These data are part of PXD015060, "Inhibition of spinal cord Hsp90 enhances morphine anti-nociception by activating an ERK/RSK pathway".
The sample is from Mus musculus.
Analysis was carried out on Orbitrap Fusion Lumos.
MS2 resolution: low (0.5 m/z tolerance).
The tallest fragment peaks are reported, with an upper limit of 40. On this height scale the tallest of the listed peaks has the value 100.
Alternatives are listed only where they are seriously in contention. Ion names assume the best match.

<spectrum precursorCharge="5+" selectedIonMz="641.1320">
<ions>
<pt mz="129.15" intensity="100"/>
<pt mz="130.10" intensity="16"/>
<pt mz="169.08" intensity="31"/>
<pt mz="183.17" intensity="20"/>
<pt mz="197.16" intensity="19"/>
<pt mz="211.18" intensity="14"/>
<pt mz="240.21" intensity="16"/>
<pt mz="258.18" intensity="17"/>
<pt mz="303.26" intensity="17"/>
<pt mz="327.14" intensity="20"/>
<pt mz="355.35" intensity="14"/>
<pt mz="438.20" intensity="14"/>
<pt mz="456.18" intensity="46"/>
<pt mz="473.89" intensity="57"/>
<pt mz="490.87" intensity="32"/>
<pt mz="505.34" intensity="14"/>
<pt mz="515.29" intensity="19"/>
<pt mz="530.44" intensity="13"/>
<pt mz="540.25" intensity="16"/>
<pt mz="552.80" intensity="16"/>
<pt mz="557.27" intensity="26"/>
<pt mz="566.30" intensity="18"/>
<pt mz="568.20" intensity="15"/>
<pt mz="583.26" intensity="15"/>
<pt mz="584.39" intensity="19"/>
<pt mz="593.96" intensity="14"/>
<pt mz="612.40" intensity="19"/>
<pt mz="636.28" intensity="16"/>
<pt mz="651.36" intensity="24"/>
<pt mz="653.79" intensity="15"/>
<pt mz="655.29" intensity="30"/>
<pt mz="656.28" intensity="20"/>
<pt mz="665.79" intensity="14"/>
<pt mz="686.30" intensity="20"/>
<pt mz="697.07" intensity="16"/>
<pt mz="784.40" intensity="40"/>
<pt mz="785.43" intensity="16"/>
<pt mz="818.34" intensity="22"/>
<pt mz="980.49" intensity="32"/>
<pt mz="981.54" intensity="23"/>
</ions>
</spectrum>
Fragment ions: no ion series assigned
Best match: unknown